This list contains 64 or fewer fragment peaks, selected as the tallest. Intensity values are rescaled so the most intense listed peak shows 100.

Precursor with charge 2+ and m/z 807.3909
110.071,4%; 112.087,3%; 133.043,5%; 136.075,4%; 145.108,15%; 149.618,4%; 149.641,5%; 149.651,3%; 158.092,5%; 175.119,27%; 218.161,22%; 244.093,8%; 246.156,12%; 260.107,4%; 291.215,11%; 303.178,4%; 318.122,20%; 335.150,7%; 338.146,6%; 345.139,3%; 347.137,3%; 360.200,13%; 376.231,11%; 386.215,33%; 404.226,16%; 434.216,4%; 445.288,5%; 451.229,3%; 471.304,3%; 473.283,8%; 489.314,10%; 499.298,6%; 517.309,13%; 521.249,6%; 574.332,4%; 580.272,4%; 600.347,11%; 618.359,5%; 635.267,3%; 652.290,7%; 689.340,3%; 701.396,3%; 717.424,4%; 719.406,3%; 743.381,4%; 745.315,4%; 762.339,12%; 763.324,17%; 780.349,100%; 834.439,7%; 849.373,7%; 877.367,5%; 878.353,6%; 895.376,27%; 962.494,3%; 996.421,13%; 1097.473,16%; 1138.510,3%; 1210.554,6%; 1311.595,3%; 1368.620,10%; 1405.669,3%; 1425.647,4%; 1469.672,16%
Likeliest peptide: [iTRAQ4plex]-TGTLTTN[Deamidated]QMSVC[Carbamidomethyl]R [99%]
Modified residues: an iTRAQ 4-plex tag on the N-terminus, deamidation on N7 and carbamidomethylation on C12
Error: +0.1 ppm
Share of listed intensity explained: 80%
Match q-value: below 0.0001
Precursor neutral mass: 1612.767 Da
Order not fixed by the main ion series: none
Fragment matches: imm(R-NH3) at 112.087, imm(C(cam)) at 133.043, cleaved tag at 145.108, y1-NH3 at 158.092, y1 at 175.119, a1 at 218.161, internal-N[Deamidated]Q at 244.093, b1 at 246.156, internal-QM at 260.107, b2 at 303.178, y2-NH3 at 318.122, y2 at 335.150, internal-TN[Deamidated]Q at 345.139, internal-QMS at 347.137, a3 at 376.231, b3-H2O at 386.215, b3 at 404.226, y3 at 434.216, a4 at 489.314, b4-H2O at 499.298, b4 at 517.309, y4 at 521.249, b5-H2O at 600.347, b5 at 618.359, y5-NH3 at 635.267, y5 at 652.290, b6-H2O at 701.396, b6 at 719.406, y6-H2O at 762.339, y6-NH3 at 763.324, y6 at 780.349, b7 at 834.439, y7-H2O at 877.367, y7-NH3 at 878.353, y7 at 895.376, b8 at 962.494, y8 at 996.421, y9 at 1097.473, y10 at 1210.554, y11 at 1311.595, y12 at 1368.620

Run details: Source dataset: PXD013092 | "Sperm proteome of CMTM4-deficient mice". The sample was taken from Mus musculus. The sample: material: sperm; itraq mix: Cmtm4 knockout and wild type. The protease used was trypsin. MS/MS acquired on Q Exactive.